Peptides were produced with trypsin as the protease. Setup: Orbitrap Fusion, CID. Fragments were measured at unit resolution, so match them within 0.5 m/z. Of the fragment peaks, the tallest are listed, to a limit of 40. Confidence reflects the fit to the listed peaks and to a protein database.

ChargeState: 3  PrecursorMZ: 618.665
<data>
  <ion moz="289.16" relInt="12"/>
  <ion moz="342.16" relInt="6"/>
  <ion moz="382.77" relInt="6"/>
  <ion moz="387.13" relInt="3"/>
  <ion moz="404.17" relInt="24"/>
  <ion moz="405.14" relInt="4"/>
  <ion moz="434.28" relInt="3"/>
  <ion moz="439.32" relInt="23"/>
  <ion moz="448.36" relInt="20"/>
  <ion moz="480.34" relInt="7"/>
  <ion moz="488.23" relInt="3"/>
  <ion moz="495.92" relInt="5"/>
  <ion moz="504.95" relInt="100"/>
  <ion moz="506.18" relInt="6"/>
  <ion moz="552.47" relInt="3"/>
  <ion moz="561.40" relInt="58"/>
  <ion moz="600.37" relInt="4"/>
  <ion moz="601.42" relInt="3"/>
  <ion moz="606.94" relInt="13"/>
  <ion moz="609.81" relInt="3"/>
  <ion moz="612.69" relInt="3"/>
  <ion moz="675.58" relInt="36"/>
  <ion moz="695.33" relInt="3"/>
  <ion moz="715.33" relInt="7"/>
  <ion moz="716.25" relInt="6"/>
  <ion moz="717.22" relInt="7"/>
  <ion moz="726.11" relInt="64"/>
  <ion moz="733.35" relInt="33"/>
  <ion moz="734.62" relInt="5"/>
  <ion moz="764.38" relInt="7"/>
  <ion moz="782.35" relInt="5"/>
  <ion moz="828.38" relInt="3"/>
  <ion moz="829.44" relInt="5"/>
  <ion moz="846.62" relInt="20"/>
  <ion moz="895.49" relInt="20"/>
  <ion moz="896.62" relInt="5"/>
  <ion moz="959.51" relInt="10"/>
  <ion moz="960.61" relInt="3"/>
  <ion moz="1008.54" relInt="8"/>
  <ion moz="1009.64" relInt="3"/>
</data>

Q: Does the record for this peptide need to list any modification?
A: Yes. What should be reported: a TMT 6/10/11-plex tag on the N-terminus.

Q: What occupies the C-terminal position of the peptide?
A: Arginine, i.e. R.

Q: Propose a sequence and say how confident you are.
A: {"(+229.16)-SYSQSILLDLTDNR": "99%"}

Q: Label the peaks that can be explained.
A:
504.95 → b7^2+
726.11 → b11^2+
561.40 → b8^2+
675.58 → b10^2+
733.35 → y6
404.17 → y3
846.62 → y7
895.49 → b6
448.36 → b6^2+
289.16 → y2
959.51 → y8
1008.54 → b7
715.33 → y6-18
764.38 → b5-18
896.62 → b6 isotope
495.92 → b7-18^2+
829.44 → y7-17
782.35 → b5
600.37 → y5-18
405.14 → y3 isotope
828.38 → y7-18
695.33 → b4
960.61 → y8 isotope
552.47 → b8-18^2+
387.13 → y3-17
609.81 → b9-18^2+
488.23 → y4-17
1009.64 → b7 isotope

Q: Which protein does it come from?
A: CD109 antigen (CD109, Q6YHK3), residues 859 to 872.

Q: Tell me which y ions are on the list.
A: y2, y3, y6, y7 and y8.

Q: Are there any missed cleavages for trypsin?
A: No missed cleavages.